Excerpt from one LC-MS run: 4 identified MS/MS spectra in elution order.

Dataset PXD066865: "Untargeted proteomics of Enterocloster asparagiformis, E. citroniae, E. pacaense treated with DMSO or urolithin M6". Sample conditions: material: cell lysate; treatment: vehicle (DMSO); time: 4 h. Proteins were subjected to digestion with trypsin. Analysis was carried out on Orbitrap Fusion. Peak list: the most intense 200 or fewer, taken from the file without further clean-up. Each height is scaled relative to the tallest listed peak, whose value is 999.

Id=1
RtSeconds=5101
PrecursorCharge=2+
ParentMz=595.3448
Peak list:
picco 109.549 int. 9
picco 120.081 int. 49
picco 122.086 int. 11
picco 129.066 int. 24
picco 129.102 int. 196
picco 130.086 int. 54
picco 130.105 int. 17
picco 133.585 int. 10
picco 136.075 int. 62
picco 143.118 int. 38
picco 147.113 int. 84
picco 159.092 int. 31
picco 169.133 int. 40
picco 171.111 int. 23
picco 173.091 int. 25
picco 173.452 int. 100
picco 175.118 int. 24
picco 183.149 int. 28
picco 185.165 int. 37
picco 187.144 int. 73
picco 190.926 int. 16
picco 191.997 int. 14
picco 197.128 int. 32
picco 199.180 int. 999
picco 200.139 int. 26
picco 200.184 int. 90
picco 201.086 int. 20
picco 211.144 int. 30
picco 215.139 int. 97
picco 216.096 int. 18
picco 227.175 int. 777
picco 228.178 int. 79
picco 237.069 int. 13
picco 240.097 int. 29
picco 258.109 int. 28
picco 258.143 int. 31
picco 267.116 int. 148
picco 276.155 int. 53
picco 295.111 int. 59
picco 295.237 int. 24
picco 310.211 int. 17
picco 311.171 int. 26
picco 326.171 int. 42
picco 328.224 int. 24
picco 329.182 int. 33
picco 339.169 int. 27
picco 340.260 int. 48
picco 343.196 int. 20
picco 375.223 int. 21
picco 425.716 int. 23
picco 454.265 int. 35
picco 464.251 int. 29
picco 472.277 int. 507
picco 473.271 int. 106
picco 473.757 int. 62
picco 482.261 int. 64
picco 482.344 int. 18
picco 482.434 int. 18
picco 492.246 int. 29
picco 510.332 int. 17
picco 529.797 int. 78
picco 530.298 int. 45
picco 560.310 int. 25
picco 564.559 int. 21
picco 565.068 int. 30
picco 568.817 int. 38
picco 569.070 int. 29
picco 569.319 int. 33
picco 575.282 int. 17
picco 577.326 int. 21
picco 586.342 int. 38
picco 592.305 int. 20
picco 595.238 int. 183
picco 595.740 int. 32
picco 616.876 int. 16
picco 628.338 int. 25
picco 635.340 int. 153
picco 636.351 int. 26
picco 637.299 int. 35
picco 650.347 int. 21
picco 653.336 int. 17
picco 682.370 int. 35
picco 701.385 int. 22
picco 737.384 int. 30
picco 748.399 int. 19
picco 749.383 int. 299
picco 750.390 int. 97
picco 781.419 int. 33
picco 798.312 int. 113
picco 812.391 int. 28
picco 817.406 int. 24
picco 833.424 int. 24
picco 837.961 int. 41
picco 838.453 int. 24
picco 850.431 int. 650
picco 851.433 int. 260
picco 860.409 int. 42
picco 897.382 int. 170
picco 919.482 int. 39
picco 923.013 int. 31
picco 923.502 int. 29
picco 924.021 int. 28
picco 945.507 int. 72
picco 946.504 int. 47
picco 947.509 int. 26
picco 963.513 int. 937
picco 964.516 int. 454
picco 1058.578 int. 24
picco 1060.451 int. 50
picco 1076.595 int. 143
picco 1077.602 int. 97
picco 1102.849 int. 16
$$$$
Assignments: y1 = 147.113 | y2 = 276.155 | y3 = 375.223 | y4 = 472.277 | y5 = 635.340 | y6 = 749.383 | y7 = 850.431 | y7++ = 425.716 | y8 = 963.513 | y8++ = 482.261 | y9 = 1076.595 | b2 = 227.175 | b3 = 340.260 | y1-H2O = 129.102 | y1-NH3 = 130.086 | y2-H2O = 258.143 | y4-H2O = 454.265 | y8-H2O = 945.507 | y9-H2O = 1058.578 | y9-H2O++ = 529.797 | b6-NH3 = 701.385 | a2 = 199.180 | prec-H2O++ = 586.342 | PV-CO internal = 169.133 | LT-CO internal = 187.144 | PV internal = 197.128 | LT internal = 215.139 | TN internal = 216.096 | LLT-H2O internal = 310.211 | LTN-H2O internal = 311.171 | PVE internal = 326.171 | LLT internal = 328.224 | LTN internal = 329.182 | LTNY internal = 492.246 | Y immonium = 136.075 | y1-H2O iso1 = 130.105 | a2 iso1 = 200.184 | b2 iso1 = 228.178 | y9-H2O++ iso1 = 530.298 | y6 iso1 = 750.390 | y7 iso1 = 851.433 | y8-H2O iso1 = 946.504 | y8-H2O iso2 = 947.509 | y8 iso1 = 964.516 | y9 iso1 = 1077.602
Top hit: ILLTNYPVEK
How sure: very strong, 99%

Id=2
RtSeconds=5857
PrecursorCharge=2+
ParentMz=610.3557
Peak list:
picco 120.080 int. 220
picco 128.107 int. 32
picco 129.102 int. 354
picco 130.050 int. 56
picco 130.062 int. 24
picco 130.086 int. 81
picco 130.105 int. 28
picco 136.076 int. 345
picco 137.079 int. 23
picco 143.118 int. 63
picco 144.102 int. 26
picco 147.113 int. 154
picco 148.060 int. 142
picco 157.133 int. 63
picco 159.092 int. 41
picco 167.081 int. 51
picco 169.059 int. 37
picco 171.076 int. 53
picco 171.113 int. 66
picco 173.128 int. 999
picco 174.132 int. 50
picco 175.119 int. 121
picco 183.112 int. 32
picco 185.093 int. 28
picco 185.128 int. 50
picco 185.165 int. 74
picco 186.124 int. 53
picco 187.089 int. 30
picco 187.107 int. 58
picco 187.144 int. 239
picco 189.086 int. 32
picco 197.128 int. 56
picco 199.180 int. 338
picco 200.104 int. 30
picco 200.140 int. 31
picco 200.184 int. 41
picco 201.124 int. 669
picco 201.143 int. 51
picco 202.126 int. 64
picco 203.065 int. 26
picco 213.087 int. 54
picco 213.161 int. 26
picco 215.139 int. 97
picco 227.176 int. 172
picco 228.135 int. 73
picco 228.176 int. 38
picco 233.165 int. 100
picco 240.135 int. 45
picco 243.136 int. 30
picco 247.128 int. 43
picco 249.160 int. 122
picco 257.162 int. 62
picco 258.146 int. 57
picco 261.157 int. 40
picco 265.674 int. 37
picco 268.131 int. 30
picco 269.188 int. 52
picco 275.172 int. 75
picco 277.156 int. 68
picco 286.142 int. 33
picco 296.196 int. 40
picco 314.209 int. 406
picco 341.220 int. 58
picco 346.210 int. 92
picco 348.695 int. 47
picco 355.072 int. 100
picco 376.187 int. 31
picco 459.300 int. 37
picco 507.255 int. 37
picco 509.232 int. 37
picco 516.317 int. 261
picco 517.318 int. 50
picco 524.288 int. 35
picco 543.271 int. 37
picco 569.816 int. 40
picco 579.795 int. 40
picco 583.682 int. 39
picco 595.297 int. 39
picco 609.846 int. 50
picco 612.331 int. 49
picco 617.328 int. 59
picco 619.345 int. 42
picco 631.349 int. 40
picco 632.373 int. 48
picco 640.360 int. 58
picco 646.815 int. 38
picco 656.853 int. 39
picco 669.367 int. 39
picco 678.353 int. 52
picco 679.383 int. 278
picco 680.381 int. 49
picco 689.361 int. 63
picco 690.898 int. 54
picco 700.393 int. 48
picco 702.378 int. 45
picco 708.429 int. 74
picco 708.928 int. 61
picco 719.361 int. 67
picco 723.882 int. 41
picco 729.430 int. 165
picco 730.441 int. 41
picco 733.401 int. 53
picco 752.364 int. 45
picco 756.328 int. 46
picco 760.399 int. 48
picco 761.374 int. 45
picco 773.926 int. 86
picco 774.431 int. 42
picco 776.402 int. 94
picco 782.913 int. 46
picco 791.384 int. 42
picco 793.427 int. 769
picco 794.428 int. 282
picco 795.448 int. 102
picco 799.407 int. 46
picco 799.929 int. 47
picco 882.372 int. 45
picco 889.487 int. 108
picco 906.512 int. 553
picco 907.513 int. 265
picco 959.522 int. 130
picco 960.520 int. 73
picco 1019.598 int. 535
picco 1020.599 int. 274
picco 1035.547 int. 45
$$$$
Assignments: y1 = 147.113 | y2 = 275.172 | y3 = 346.210 | y4 = 459.300 | y5 = 516.317 | y6 = 679.383 | y7 = 793.427 | y8 = 906.512 | y9 = 1019.598 | b2 = 201.124 | b3 = 314.209 | y1-H2O = 129.102 | y1-NH3 = 130.086 | y2-H2O = 257.162 | y2-NH3 = 258.146 | y7-NH3 = 776.402 | y8-NH3 = 889.487 | b2-H2O = 183.112 | b3-H2O = 296.196 | a2 = 173.128 | GL-CO internal = 143.118 | LA-CO internal = 157.133 | GL internal = 171.113 | LA internal = 185.128 | IL-CO internal = 199.180 | AQ internal = 200.104 | LN-CO internal = 200.140 | IL internal = 227.176 | LN internal = 228.135 | LLN internal = 341.220 | Y immonium = 136.076 | Y immonium iso1 = 137.079 | a2 iso1 = 174.132 | IL-CO internal iso1 = 200.184 | b2 iso1 = 202.126 | y5 iso1 = 517.318 | y6 iso1 = 680.381 | y7 iso1 = 794.428 | y8 iso1 = 907.513 | y9 iso1 = 1020.599
Top hit: SILLNYGLAQK
How sure: very strong, 99%

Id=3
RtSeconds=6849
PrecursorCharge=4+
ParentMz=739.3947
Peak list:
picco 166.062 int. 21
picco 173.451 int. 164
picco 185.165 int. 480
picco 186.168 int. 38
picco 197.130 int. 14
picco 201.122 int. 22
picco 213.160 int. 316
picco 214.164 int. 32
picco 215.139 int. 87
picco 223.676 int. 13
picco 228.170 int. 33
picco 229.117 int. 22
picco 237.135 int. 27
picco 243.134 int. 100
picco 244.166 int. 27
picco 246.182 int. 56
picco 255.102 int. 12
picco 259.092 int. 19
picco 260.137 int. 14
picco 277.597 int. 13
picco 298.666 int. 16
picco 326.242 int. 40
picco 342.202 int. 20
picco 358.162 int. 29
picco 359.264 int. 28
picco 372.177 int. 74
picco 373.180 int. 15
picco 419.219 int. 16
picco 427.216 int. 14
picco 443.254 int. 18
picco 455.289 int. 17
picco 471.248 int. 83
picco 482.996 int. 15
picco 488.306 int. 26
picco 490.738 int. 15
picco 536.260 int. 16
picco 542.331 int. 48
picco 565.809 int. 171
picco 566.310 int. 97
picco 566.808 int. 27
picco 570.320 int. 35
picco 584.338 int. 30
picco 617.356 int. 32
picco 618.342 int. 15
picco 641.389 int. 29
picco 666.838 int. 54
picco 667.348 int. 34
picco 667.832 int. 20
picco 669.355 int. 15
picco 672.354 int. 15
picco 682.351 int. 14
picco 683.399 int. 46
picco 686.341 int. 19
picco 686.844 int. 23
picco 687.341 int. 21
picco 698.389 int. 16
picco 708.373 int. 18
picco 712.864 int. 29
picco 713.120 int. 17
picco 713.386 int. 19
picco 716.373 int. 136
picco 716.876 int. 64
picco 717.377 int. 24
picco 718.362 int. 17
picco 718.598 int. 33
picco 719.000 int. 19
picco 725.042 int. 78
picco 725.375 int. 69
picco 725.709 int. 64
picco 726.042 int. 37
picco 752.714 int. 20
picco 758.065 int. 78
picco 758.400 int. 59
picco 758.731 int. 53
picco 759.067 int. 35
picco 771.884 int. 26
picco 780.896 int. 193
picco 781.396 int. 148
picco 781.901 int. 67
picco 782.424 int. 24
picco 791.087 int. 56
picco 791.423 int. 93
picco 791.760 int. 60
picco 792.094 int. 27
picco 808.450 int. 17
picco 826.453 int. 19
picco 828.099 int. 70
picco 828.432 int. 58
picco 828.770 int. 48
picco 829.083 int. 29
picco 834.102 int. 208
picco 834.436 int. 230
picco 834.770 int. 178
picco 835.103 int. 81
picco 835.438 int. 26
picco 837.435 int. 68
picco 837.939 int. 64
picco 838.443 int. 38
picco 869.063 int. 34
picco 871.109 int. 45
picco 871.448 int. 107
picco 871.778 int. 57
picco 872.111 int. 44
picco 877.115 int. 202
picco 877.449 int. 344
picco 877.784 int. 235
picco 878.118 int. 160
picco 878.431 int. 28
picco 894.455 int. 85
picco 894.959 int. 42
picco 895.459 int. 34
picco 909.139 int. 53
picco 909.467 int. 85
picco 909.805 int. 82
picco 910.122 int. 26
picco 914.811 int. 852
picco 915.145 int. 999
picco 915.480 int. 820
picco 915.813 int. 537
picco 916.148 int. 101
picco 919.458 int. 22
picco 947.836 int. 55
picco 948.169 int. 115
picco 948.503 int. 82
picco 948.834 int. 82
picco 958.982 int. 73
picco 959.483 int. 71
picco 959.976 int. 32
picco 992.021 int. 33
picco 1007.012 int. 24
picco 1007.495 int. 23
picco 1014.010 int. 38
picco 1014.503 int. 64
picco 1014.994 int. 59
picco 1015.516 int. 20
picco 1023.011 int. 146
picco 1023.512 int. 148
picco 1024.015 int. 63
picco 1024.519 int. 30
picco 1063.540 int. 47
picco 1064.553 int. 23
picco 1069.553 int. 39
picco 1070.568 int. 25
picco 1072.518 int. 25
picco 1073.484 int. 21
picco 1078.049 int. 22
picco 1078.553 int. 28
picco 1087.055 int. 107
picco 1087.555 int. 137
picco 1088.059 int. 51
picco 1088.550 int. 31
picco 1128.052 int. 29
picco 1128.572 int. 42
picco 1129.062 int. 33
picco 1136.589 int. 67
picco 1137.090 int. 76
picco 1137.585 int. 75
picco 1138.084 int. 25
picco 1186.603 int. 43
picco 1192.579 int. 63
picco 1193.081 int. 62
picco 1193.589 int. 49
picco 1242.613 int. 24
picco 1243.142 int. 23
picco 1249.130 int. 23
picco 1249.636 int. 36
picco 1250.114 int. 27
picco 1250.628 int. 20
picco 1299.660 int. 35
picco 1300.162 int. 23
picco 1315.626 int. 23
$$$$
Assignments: y2 = 246.182 | y3 = 359.264 | y4 = 488.306 | y5 = 617.356 | y9++ = 565.809 | y11++ = 666.838 | y12++ = 716.373 | y13++ = 780.896 | y14++ = 837.435 | y15++ = 894.455 | y16++ = 958.982 | y17++ = 1023.011 | y17+++ = 682.351 | y18++ = 1087.055 | y18+++ = 725.042 | y19++ = 1136.589 | y19+++ = 758.065 | y20+++ = 791.087 | y21+++ = 834.102 | y22+++ = 877.115 | y23+++ = 914.811 | y24+++ = 947.836 | b2 = 213.160 | b3 = 326.242 | b4 = 455.289 | b5 = 584.338 | b6 = 683.399 | y2-H2O = 228.170 | y13-H2O++ = 771.884 | y17-H2O++ = 1014.010 | y17-NH3++ = 1014.503 | y18-H2O++ = 1078.049 | a2 = 185.165 | EV-CO internal = 201.122 | LE-CO internal = 215.139 | EV internal = 229.117 | LE internal = 243.134 | EE internal = 259.092 | VLE internal = 342.202 | EEV internal = 358.162 | LEE internal = 372.177 | VLEE internal = 471.248 | a2 iso1 = 186.168 | b2 iso1 = 214.164 | LEE internal iso1 = 373.180 | y9++ iso1 = 566.310 | y9++ iso2 = 566.808 | y12++ iso1 = 716.876 | y12++ iso2 = 717.377 | y18+++ iso1 = 725.375 | y18+++ iso2 = 725.709 | y18+++ iso3 = 726.042 | y19+++ iso1 = 758.400 | y19+++ iso2 = 758.731 | y19+++ iso3 = 759.067 | y13++ iso1 = 781.396 | y13++ iso2 = 781.901 | y20+++ iso1 = 791.423 | y20+++ iso2 = 791.760 | y20+++ iso3 = 792.094 | y21+++ iso1 = 834.436 | y21+++ iso2 = 834.770 | y21+++ iso3 = 835.103 | y14++ iso1 = 837.939 | y14++ iso2 = 838.443 | y22+++ iso1 = 877.449 | y22+++ iso2 = 877.784 | y22+++ iso3 = 878.118 | y15++ iso1 = 894.959 | y15++ iso2 = 895.459 | y23+++ iso1 = 915.145 | y23+++ iso2 = 915.480 | y23+++ iso3 = 915.813 | y24+++ iso1 = 948.169 | y24+++ iso2 = 948.503 | y24+++ iso3 = 948.834 | y16++ iso1 = 959.483 | y16++ iso2 = 959.976 | y17++ iso1 = 1023.512 | y17++ iso2 = 1024.015 | y17++ iso3 = 1024.519 | y18-H2O++ iso1 = 1078.553 | y18++ iso1 = 1087.555 | y18++ iso2 = 1088.059 | y19++ iso1 = 1137.090 | y19++ iso2 = 1137.585 | y19++ iso3 = 1138.084
Top hit: LVLEEVVKQENIEVSDERLDEEIVK
How sure: very strong, 99%

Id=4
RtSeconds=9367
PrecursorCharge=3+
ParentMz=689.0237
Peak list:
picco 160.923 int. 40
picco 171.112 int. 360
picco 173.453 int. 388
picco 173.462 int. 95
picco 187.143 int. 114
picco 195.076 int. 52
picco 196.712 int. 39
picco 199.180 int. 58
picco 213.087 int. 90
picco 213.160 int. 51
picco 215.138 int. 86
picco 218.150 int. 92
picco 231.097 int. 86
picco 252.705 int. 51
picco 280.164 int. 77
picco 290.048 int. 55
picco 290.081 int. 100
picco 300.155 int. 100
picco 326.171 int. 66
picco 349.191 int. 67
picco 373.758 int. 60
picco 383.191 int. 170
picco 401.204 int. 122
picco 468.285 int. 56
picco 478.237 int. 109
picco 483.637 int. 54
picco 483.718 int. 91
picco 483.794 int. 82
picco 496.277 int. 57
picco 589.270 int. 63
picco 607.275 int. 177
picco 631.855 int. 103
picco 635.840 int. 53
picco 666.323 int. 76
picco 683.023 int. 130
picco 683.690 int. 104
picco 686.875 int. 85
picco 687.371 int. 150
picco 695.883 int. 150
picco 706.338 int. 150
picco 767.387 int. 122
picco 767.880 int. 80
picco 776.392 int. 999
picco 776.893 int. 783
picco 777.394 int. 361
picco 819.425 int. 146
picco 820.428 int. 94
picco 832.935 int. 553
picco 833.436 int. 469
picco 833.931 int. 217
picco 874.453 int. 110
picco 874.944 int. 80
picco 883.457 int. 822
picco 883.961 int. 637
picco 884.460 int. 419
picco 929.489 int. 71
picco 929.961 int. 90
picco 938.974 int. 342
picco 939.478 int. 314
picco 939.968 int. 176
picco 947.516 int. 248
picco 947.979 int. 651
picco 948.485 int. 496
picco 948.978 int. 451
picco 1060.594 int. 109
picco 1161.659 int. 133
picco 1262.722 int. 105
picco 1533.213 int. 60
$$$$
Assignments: y2 = 218.150 | y3 = 349.191 | y4 = 478.237 | y5 = 607.275 | y6 = 706.338 | y7 = 819.425 | y8 = 947.516 | y9 = 1060.594 | y10 = 1161.659 | y11 = 1262.722 | y11++ = 631.855 | y12++ = 695.883 | y13++ = 776.392 | y14++ = 832.935 | y15++ = 883.457 | y16++ = 947.979 | b2 = 171.112 | b3 = 300.155 | b4 = 401.204 | y5-H2O = 589.270 | y12-H2O++ = 686.875 | y12-NH3++ = 687.371 | y13-H2O++ = 767.387 | y15-H2O++ = 874.453 | y15-NH3++ = 874.944 | y16-H2O++ = 938.974 | b4-H2O = 383.191 | b5-H2O = 496.277 | prec-H2O+++ = 683.023 | TI-CO internal = 187.143 | ET-H2O internal = 213.087 | LV internal = 213.160 | TI internal = 215.138 | ET internal = 231.097 | C[+58.0055]Q internal = 290.081 | y13++ iso1 = 776.893 | y13++ iso2 = 777.394 | y7 iso1 = 820.428 | y14++ iso1 = 833.436 | y14++ iso2 = 833.931 | y15++ iso1 = 883.961 | y15++ iso2 = 884.460 | y16-H2O++ iso1 = 939.478 | y16++ iso1 = 948.485 | y16++ iso2 = 948.978
Top hit: GLETIC[+58.0055]QTTIKLVEEMAK
How sure: strong, 90%